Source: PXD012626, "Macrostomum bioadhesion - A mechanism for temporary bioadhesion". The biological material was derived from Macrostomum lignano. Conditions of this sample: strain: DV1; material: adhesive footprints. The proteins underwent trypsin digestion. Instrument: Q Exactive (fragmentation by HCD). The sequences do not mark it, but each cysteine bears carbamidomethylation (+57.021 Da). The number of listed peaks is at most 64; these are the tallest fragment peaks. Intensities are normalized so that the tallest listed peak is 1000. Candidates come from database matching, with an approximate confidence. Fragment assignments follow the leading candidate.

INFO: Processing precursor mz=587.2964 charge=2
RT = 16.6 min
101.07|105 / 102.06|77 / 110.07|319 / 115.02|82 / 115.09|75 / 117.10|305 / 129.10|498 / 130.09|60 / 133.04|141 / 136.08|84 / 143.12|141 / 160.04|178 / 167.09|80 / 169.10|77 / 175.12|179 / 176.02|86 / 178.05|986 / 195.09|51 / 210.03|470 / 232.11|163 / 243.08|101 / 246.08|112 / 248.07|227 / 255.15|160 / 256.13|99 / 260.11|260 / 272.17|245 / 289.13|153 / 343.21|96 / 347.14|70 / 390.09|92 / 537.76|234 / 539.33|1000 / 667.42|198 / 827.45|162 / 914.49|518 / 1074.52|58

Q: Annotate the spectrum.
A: 175.12 = y1, 272.17 = y2, 343.21 = y3, 539.33 = y5, 667.42 = y6, 827.45 = y7, 914.49 = y8, 1074.52 = y9, 537.76 = y9^2+, 260.11 = b2, 347.14 = b3, 255.15 = y2-17, 232.11 = a2, 169.10 = internal AP, 248.07 = internal CS, 289.13 = internal CK, 133.04 = imm C(cam)

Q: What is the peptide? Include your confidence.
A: VCSCKPVAPR, probability 99%